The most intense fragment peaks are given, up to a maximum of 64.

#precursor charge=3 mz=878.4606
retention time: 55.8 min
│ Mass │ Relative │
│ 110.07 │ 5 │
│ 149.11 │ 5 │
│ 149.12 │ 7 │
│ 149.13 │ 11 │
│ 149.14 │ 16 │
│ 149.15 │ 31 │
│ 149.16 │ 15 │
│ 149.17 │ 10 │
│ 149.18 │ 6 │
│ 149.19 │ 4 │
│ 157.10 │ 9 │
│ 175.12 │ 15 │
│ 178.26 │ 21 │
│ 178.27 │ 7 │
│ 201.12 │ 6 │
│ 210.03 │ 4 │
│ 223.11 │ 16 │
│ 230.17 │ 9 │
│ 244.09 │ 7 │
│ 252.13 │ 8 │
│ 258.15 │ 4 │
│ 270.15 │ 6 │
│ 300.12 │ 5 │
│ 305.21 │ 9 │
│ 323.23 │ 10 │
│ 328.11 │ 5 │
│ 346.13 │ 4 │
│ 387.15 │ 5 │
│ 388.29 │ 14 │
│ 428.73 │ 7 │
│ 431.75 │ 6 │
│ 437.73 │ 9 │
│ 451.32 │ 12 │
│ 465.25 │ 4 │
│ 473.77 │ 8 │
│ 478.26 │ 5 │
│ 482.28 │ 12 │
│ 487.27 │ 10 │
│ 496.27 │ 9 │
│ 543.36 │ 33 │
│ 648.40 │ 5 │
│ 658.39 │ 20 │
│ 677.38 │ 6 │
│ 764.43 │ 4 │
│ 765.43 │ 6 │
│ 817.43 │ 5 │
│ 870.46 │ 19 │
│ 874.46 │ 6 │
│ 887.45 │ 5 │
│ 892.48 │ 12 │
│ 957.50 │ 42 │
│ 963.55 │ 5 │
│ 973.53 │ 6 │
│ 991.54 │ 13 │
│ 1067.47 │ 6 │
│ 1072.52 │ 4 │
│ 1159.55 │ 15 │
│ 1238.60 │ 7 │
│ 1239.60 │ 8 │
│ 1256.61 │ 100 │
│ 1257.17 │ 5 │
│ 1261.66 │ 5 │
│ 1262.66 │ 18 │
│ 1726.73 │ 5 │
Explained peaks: y1 (175.12), y5 (543.36), y6 (658.39), y8 (870.46), y9 (957.50), y10 (1072.52), y11 (1159.55), y12 (1256.61), b3 (677.38), b6 (892.48), b7 (991.54), b7(2+) (496.27), y12-18 (1238.60), b5-18 (817.43), b6-18 (874.46), b6-18(2+) (437.73), b7-18 (973.53), b7-18(2+) (487.27), b10-17 (1261.66), a7 (963.55), GV internal (157.10), VT internal (201.12), TGV internal (258.15), PSD internal (300.12), PDD internal (328.11), PSDS internal (387.15), K[TMTpro]GTG internal (648.40), tag ion (305.21), y12-18 13C (1239.60)
Peptide call: EDK[TMTpro]GTGVVTSVPSDSPDDLAALR, almost certain
Modified residues: a TMTpro tag on K3
Monoisotopic mass: 2632.3516 Da
Matched intensity: 56%
Bonds covered: 11 of 22
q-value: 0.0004
Precursor neutral mass: 2632.360 Da
Stretches of unproven order: E1-K3, G4-G6, V8-V11, P16-D17, L19-L22

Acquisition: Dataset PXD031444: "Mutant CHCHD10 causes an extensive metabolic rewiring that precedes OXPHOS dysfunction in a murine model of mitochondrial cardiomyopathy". Source species: Mus musculus. Conditions of this sample: material: heart. The digesting enzyme was trypsin. For these measurements the instrument was Orbitrap Fusion Lumos and fragmentation was done by HCD.